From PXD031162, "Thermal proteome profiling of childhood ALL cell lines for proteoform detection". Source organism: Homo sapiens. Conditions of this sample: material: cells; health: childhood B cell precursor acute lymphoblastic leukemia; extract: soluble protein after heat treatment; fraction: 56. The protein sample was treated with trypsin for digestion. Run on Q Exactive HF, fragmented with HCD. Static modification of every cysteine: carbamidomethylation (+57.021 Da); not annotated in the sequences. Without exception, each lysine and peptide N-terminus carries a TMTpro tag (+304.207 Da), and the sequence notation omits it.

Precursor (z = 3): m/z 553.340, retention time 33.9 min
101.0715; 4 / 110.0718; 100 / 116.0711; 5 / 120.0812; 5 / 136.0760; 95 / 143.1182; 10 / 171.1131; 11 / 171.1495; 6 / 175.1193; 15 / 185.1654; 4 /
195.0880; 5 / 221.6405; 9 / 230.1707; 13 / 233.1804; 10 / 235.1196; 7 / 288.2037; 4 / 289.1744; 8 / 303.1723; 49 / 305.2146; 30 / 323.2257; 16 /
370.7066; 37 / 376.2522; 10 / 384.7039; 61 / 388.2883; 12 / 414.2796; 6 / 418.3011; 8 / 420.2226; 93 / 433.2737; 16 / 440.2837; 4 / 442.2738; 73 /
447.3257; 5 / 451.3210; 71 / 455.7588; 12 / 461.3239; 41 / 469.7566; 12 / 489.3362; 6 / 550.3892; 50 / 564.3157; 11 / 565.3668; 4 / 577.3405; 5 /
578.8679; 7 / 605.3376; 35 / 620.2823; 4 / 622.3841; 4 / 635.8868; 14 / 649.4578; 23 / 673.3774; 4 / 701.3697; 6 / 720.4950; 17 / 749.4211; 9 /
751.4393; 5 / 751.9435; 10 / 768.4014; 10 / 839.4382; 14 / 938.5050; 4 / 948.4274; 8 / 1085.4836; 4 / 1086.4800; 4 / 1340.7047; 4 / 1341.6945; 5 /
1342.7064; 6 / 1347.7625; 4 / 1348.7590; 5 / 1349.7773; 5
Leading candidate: HYYAVAVVK, probability 90%
Bonds covered: 8 of 8; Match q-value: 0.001; Observed mass: 1656.998 Da; Peptide ends: one end was not made by the enzyme
Interpreted peaks:
imm. H 110.0718
imm. Y 136.0760
int. AV-CO 143.1182
int. AV 171.1131
b1++ 221.6405
b2++ 303.1723
whole tag 305.2146
b3++ 384.7039
a1 414.2796
b4++ 420.2226
b1 442.2738
y1 451.3210
b5++ 469.7566
y2 550.3892
a2 577.3405
b2 605.3376
y3 649.4578
y4 720.4950
b3 768.4014
b4 839.4382
b5 938.5050